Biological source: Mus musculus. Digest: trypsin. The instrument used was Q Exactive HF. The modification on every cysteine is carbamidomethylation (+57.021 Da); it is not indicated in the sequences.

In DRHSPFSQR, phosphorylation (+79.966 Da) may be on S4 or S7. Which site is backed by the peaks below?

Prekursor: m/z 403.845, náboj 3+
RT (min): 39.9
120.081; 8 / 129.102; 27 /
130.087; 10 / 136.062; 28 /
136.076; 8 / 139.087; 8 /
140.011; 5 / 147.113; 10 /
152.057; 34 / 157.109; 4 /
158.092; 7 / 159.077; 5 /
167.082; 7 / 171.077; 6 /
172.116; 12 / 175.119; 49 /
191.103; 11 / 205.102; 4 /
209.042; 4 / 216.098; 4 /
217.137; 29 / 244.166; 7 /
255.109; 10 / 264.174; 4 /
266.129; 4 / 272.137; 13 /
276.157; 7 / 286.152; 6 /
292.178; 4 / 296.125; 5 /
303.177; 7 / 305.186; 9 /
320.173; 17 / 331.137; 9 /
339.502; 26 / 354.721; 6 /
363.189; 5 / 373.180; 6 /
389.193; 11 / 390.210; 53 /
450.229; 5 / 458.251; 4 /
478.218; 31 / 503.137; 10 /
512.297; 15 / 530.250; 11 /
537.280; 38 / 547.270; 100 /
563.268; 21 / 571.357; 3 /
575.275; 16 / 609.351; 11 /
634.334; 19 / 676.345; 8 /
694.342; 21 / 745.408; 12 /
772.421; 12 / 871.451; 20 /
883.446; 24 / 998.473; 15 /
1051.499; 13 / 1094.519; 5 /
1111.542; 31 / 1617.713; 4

When tested against y3 at 390.210, y4 at 537.280 and y5 at 634.334, the placement at S4 holds and the placement at S7 does not. It sits on S4: DRHS[Phospho]PFSQR.

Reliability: 99%
Labelled peaks: 175.12 y1, 303.18 y2, 390.21 y3, 537.28 y4, 634.33 y5, 272.14 b2, 205.10 b3 2+, 157.11 y1-H2O, 158.09 y1-NH3, 286.15 y2-NH3, 373.18 y3-NH3, 255.11 b2-NH3, 478.22 b4-H3PO4, 575.28 b5-H3PO4, 120.08 F immonium